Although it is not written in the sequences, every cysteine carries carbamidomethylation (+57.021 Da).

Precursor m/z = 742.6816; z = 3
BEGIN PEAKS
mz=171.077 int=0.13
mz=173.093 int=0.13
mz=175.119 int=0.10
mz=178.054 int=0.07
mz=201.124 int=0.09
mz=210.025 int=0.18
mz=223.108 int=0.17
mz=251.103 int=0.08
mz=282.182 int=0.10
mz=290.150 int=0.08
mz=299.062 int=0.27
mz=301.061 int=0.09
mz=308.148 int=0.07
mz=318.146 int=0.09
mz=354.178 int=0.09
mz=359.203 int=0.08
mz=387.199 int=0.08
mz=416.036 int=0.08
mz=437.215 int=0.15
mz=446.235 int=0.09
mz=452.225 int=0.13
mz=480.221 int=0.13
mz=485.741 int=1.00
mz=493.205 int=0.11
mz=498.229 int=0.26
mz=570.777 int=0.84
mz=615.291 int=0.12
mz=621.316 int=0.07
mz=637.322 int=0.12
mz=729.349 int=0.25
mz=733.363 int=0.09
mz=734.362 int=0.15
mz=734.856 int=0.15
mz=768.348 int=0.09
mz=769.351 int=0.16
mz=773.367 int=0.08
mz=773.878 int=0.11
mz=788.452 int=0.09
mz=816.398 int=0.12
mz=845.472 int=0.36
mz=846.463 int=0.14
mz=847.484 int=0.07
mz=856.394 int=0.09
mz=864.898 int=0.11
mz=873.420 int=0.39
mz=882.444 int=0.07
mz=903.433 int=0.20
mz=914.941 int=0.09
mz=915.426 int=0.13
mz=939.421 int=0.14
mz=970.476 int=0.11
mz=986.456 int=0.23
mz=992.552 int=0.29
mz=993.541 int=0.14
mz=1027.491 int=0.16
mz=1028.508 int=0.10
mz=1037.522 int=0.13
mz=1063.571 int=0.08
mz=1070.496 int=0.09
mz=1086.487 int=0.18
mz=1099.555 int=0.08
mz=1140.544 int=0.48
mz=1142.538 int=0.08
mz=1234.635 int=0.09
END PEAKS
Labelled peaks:
* 175.119 = y1
* 359.203 = y3
* 446.235 = y4
* 873.420 = y8
* 437.215 = y8^2
* 970.476 = y9
* 485.741 = y9^2
* 1027.491 = y10
* 1140.544 = y11
* 570.777 = y11^2
* 729.349 = y14^2
* 864.898 = y17^2
* 498.229 = b6
* 769.351 = b9
* 939.421 = b11
* 1086.487 = b12
* 615.291 = y5-17
* 308.148 = y5-17^2
* 856.394 = y8-17
* 480.221 = b6-18
* 171.077 = P[+15.9949]G internal
* 318.146 = P[+15.9949]GF internal
* 354.178 = PAGQ internal
Putative peptide: SGPAGQP[+15.9949]GTP[+15.9949]GFP[+15.9949]GPP[+15.9949]GAWSPSR (weak)

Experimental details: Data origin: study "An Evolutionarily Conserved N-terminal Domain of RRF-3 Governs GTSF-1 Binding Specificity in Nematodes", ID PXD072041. Species listed for the study: Caenorhabditis briggsae and Pristionchus pacificus. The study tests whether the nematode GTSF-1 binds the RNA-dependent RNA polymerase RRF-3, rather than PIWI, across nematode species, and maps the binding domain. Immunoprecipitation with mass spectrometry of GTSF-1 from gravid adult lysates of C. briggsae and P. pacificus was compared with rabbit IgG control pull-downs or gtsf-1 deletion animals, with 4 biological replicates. Digestion: trypsin. The fragmentation method was HCD, and the measurements were made on Q Exactive Plus.